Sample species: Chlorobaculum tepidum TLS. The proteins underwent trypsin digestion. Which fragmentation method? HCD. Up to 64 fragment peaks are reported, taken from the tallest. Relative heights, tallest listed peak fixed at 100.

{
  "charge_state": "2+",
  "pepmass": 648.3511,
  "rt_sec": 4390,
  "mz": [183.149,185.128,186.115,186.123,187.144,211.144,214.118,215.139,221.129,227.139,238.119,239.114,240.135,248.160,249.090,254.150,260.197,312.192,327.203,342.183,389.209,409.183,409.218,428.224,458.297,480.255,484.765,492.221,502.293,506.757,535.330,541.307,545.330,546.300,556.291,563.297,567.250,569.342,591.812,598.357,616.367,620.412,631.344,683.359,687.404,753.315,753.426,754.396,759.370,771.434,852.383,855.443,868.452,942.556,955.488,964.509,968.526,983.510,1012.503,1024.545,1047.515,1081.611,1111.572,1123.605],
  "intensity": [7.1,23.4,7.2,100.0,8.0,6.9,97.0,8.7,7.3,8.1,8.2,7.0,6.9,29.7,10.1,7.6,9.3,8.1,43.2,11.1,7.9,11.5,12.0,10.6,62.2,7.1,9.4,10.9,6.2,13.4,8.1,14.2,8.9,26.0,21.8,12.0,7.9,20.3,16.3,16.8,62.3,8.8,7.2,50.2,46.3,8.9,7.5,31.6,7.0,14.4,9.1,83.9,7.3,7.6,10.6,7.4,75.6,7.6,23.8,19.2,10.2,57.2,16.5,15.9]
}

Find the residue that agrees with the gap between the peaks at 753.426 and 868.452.
It works out to 115.026, which fits aspartate (D) (residue mass 115.027).

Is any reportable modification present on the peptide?
Negative.

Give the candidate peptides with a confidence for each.
IAVGSDHAGVELK - 99%

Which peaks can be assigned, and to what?
- y2, 260.197
- y5, 545.330
- y6, 616.367
- y7, 753.426
- y8, 868.452
- y9, 955.488
- y10, 1012.503
- y10++, 506.757
- y11, 1111.572
- y11++, 556.291
- y12++, 591.812
- b2, 185.128
- y6-H2O, 598.357
Apparently also in the isolation window: NVIITAHGNSLR (2+, m/z 647.86): b2 214.118, b3 327.203, y5 546.300, y6 683.359, y7 754.396, y8 855.443, y9 968.526, y10 1081.611